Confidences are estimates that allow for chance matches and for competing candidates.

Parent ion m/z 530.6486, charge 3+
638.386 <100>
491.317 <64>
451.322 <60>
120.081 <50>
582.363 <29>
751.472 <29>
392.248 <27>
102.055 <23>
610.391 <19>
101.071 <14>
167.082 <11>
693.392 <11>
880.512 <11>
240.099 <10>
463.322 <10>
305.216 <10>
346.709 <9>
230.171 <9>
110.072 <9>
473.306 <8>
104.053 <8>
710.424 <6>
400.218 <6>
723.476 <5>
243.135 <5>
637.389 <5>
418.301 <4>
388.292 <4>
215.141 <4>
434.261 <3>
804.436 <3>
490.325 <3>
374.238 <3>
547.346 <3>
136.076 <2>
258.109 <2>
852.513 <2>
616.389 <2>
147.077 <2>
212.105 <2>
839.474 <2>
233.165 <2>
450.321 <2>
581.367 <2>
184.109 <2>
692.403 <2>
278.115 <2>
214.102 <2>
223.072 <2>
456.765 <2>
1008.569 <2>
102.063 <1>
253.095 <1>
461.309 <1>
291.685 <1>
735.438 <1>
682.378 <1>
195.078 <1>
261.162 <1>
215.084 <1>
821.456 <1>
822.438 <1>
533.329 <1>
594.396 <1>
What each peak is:
m/z 451.322: y1
m/z 582.363: y2
m/z 291.685: y2(2+)
m/z 710.424: y3
m/z 392.248: b1
m/z 491.317: b2
m/z 638.386: b3
m/z 751.472: b4
m/z 880.512: b5
m/z 1008.569: b6
m/z 693.392: y3-NH3
m/z 821.456: y4-H2O
m/z 822.438: y4-NH3
m/z 473.306: b2-H2O
m/z 463.322: a2
m/z 610.391: a3
m/z 723.476: a4
m/z 215.141: int LE-CO
m/z 233.165: int FL-CO
m/z 240.099: int EQ-H2O
m/z 243.135: int LE
m/z 258.109: int EQ
m/z 261.162: int FL
m/z 101.071: immonium Q
m/z 102.055: immonium E
m/z 104.053: immonium M
m/z 120.081: immonium F
m/z 305.216: tag ion
Candidate sequences:
1. [TMTpro]-SVFLEQMK[TMTpro], very strong
Calculated mass: 1588.9144 Da
Share of listed intensity explained: 82%
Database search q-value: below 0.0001
Species: Mus musculus
Measured neutral mass: 1588.924 Da

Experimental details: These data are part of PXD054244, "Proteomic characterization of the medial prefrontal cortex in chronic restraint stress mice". The analysed material came from Mus musculus. Sample details: material: medial prefrontal cortex. Proteins were proteolysed with trypsin. The experiment used Orbitrap Fusion Lumos as its mass spectrometer.